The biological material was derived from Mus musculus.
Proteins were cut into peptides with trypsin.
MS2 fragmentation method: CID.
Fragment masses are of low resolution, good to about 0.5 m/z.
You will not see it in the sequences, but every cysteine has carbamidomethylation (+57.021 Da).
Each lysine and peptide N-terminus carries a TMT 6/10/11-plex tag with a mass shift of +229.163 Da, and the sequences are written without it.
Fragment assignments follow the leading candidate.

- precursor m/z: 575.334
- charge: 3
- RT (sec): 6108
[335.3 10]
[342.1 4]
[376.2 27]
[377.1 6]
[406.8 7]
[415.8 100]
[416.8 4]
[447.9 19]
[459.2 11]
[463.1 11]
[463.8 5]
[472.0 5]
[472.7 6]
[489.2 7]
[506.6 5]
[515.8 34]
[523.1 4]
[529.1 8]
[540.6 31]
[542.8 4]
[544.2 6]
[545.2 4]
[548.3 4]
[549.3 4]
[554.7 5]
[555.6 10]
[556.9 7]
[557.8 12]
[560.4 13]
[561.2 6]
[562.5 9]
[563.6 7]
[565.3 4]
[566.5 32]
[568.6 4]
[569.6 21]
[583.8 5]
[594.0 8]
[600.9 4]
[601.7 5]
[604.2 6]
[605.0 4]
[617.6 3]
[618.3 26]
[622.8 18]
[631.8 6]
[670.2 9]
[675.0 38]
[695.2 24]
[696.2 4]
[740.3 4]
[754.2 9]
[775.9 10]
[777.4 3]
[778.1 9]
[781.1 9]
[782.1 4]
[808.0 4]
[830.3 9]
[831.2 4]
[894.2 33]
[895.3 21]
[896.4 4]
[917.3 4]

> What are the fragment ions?
376.2 y(1), 489.2 y(2), 604.2 y(3), 830.3 y(5), 415.8 y(5)^2, 781.1 b(5), 894.2 b(6), 447.9 b(6)^2, 618.3 b(9)^2, 675.0 b(10)^2, 377.1 y(1) M+1, 782.1 b(5) M+1, 831.2 y(5) M+1, 895.3 b(6) M+1

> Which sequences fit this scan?
- VEPPELPEDLK (secure, 99%)

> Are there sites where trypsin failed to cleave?
No, none.